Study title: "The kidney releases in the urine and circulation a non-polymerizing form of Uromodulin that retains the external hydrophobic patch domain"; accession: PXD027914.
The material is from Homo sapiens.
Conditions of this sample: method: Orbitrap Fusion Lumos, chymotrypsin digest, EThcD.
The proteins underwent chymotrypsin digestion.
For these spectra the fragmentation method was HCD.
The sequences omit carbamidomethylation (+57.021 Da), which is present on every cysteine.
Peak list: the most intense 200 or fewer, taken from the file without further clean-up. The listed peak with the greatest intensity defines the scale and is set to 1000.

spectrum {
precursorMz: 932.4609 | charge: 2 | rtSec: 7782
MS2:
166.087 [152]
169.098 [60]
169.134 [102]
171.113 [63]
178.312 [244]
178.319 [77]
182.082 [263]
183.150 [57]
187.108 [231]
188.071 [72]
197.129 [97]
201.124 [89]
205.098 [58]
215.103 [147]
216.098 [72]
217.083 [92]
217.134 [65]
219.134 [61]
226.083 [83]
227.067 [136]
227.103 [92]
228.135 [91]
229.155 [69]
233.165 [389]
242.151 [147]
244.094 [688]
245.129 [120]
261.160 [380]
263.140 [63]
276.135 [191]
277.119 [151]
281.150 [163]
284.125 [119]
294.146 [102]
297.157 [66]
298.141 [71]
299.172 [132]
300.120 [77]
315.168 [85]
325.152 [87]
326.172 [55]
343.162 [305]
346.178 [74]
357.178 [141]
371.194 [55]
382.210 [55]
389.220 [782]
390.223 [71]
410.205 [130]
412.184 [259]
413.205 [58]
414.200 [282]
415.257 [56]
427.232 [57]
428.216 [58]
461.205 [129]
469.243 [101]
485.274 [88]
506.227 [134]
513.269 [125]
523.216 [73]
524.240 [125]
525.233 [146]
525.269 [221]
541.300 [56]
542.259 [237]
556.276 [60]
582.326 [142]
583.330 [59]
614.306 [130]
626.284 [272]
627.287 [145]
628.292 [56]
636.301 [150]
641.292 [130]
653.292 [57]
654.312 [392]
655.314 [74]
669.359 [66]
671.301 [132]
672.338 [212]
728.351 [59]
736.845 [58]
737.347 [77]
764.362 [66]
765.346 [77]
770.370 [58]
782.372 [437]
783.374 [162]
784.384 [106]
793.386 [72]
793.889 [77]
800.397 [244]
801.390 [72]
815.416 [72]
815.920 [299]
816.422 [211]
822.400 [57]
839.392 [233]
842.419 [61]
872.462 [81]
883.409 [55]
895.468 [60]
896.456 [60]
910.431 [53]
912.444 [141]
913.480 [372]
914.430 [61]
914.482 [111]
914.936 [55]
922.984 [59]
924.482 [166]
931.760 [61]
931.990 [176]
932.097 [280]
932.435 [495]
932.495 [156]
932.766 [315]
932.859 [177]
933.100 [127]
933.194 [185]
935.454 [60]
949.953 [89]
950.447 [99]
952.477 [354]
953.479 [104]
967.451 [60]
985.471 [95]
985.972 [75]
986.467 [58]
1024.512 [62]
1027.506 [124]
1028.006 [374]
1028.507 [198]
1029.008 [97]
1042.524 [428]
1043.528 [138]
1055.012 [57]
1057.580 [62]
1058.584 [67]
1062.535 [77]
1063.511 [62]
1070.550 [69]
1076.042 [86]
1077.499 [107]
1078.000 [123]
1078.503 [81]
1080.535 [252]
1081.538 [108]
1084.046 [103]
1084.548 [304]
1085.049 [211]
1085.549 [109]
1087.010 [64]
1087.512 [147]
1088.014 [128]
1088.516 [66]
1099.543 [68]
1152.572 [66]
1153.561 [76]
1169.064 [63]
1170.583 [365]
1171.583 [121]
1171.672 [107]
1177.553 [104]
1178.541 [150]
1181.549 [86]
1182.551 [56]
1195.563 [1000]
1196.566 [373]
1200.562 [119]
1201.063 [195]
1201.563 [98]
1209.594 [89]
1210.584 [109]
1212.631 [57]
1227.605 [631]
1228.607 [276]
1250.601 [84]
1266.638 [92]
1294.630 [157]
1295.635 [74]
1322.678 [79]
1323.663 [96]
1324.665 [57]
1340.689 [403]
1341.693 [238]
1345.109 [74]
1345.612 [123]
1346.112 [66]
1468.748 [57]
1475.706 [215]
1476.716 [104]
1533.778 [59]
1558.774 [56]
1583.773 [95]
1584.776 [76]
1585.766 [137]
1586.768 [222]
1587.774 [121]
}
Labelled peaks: 182.082: y1, 281.150: y2, 524.240: y4, 822.400: y7, 1475.706: y13, 261.160: b2, 389.220: b3, 672.338: b6, 800.397: b7, 913.480: b8, 1042.524: b9, 1170.583: b10, 1227.605: b11, 1340.689: b12, 1468.748: b13, 1583.773: b14, 263.140: y2-H2O, 506.227: y4-H2O, 1585.766: y14-H2O, 469.243: b4-NH3, 895.468: b8-H2O, 896.456: b8-NH3, 1024.512: b9-H2O, 1152.572: b10-H2O, 1153.561: b10-NH3, 1209.594: b11-H2O, 1210.584: b11-NH3, 1322.678: b12-H2O, 1323.663: b12-NH3, 233.165: a2, 284.125: int PGE, 299.172: int QGI, 343.162: int QDV, 357.178: int IQD, 371.194: int EQL, 412.184: int QPGE, 414.200: int GIQD, 427.232: int QGIQ, 428.216: int GEQL, 525.269: int PGEQL, 654.312: int PGEQLE, 390.223: b3 13C, 655.314: int PGEQLE 13C, 914.482: b8 13C, 1043.528: b9 13C, 1171.583: b10 13C, 1228.607: b11 13C, 1324.665: b12-NH3 13C, 1341.693: b12 13C, 1476.716: y13 13C, 1584.776: b14 13C, 1586.768: y14-H2O 13C, 1587.774: y14-H2O 13C2
Candidate peptides:
- FLQPGEQLEQGIQDVY - confident, 99%
Mods: none; Chemical formula: C84H126N20O28; Matched intensity: 35%; From protein: Major vault protein (MVP, Q14764); Position in protein: 309-324; Measured neutral mass: 1862.907 Da; Stretches of unproven order: F1-L2, P4-E6